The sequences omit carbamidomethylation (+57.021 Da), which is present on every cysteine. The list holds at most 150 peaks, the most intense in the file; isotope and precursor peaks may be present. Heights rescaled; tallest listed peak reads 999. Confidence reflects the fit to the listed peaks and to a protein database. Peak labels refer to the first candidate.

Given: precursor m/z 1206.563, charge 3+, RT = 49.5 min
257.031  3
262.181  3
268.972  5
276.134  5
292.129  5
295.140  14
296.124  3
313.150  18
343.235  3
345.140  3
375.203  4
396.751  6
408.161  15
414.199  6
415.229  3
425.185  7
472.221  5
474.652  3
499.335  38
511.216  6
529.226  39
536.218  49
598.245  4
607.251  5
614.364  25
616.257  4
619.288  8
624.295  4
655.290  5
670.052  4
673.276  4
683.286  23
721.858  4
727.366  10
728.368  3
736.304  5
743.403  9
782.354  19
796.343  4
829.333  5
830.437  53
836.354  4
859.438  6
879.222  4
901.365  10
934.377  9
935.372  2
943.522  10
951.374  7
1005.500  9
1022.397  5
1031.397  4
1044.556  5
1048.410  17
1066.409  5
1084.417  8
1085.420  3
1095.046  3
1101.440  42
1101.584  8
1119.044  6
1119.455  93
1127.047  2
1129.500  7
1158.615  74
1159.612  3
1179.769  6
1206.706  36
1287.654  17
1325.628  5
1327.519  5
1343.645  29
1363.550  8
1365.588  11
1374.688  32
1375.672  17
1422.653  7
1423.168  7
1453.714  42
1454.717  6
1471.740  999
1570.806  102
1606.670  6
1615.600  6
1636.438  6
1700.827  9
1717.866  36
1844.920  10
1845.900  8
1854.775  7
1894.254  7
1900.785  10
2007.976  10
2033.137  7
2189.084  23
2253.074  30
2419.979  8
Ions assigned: 276.13 internal QF, 292.13 internal YQ, 295.14 internal PSQ-H2O, 313.15 internal PSQ, 343.24 y3, 345.14 internal QTD, 375.20 internal QFV, 408.16 internal PM(ox)Y, 414.20 internal PSQT, 499.34 y4, 529.23 internal PSQTD, 536.22 internal PM(ox)YQ, 614.36 y5, 616.26 internal PSQTDS, 683.29 internal PM(ox)YQF, 727.37 y14-H2O²⁺, 743.40 y6, 782.35 internal PM(ox)YQFV, 830.44 y7, 859.44 y16²⁺, 943.52 y8, 1095.05 y20-CH4SO²⁺, 1101.58 y10, 1127.05 y20²⁺, 1158.62 y11, 1159.61 y11 isotope, 1287.65 y12, 1365.59 b14, 1374.69 y13, 1471.74 y14, 1570.81 y15, 1717.87 y16, 1900.79 b18, 2189.08 y20-CH4SO, 2253.07 y20
What it could be:
1) FVPSQTDSGSSSNAPM(ox)YQFVPSEGGTISEDRPVK, 90%
PTMs: oxidation on M16; Monoisotopic mass: 3616.6628 Da; Cleavages seen: 14 of 33; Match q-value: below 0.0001; Source protein: Probable endolytic peptidoglycan transglycosylase RlpA (rlpA, A0A0B7H2L3); Residues: 145-178; Observed mass: 3616.667 Da; Residues whose order the peaks leave open: F1-A14, P15-Q18, G25-T26, P32-K34

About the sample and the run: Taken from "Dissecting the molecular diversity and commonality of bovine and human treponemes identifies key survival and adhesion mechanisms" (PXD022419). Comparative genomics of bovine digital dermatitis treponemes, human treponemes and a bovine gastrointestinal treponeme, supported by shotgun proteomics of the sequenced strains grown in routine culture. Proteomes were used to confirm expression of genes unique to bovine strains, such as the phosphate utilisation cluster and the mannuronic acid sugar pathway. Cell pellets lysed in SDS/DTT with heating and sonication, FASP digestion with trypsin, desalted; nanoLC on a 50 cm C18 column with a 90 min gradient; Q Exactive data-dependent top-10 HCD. Sample conditions: organism: Treponema phagedenis; material: cell pellet. The protein sample was treated with trypsin for digestion. These spectra were measured on Q Exactive.